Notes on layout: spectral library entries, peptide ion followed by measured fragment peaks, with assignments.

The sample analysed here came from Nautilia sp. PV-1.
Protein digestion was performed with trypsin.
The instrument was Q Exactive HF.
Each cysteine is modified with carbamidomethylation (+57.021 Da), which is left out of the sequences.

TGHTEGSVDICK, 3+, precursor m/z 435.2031
104.053	7	?
110.072	46	imm H
129.102	72	y1-H2O
130.065	6	?
130.086	25	y1-NH3
133.043	23	imm C(cam)
136.076	28	?
147.113	33	y1
158.100	20	?
159.113	10	?
169.061	12	?
169.133	12	?
175.119	12	?
186.088	43	?
195.088	8	internal-GH
200.139	6	?
201.123	24	internal-DI-CO
203.121	47	?
204.134	12	?
208.953	7	?
209.103	7	?
210.950	24	?
212.947	7	?
216.231	21	?
216.246	25	?
216.257	20	?
216.266	10	?
229.118	6	internal-DI
273.155	11	?
274.121	7	internal-IC
278.125	6	b3-H2O
289.132	7	y2-H2O
296.135	12	b3
303.325	10	?
307.143	100	y2
362.171	7	?
379.170	7	b4-H2O
397.181	7	b4
416.860	7	?
420.227	39	y3
432.245	10	?
535.253	84	y4
565.234	7	b6-H2O
569.304	7	?
581.265	20	?
583.246	11	b6
585.373	10	?
634.258	11	?
634.319	20	y5
640.341	23	?
652.265	44	b7-H2O
670.278	21	b7
684.439	10	?
714.389	7	?
Confidence: 0.99

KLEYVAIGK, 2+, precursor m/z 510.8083
101.108	4	a1
102.055	2	imm E
104.484	2	?
110.071	21	?
120.081	10	?
129.102	100	y1-H2O
130.086	16	y1-NH3
136.075	10	imm Y
141.102	2	?
147.113	27	y1
186.123	20	y2-H2O
187.108	4	y2-NH3
197.165	16	?
204.134	62	y2
213.123	3	?
214.192	2	a2
216.328	6	?
216.340	13	?
223.155	12	?
224.176	7	b2-H2O
225.159	9	b2-NH3
234.145	7	?
242.186	9	b2
243.134	5	internal-LE
251.150	10	?
293.112	3	internal-EY
317.218	26	y3
334.175	8	internal-YVA
353.218	9	b3-H2O
354.202	3	b3-NH3
371.229	3	b3
374.170	4	internal-EYV-H2O
388.254	25	y4
392.180	13	internal-EYV
406.196	13	internal-LEY
445.208	3	?
463.219	18	internal-EYVA
477.233	3	?
477.271	3	?
487.322	11	y5
502.293	10	precursor-NH3²⁺
505.263	4	internal-LEYV
517.263	3	b4-NH3
548.306	3	?
576.303	15	?
616.336	3	b5-NH3
633.358	11	b5
638.332	4	?
650.387	15	y6
687.369	3	b6-NH3
704.396	15	b6
733.397	3	?
761.413	3	y7-H2O
769.395	8	?
779.427	32	y7
817.473	3	b7
874.501	3	b8
882.482	4	?
892.510	28	y8
Confidence: 0.99

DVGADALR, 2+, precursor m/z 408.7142
101.071	1	?
110.071	5	?
120.081	4	?
127.087	9	?
129.102	13	internal-VG-CO
130.086	7	?
136.076	5	?
141.102	1	?
142.086	10	?
143.118	2	?
147.113	12	?
157.097	1	internal-VG
157.134	1	?
158.092	3	y1-NH3
159.077	1	?
168.076	1	?
169.097	9	?
170.081	4	?
172.848	1	?
175.109	2	?
175.119	21	y1
183.112	2	?
186.087	3	?
187.107	100	a2
187.144	1	?
197.128	1	?
199.107	1	?
199.144	2	?
199.179	1	?
201.123	2	?
215.102	9	b2
216.252	7	?
216.267	2	?
216.276	3	?
216.286	2	?
229.118	1	?
235.143	2	?
244.092	4	internal-GAD
246.181	4	?
263.139	1	?
271.176	4	y2-NH3
272.124	4	b3
288.203	3	y2
315.129	7	internal-GADA
317.195	1	?
356.191	1	?
359.240	22	y3
400.221	1	?
403.229	2	?
428.217	1	?
430.277	2	?
454.228	4	?
457.242	1	y4-NH3
474.267	9	y4
518.255	4	?
545.303	6	y5
584.315	1	y6-H2O
585.297	4	y6-NH3
602.324	84	y6
616.339	8	?
631.341	1	?
Confidence: 0.99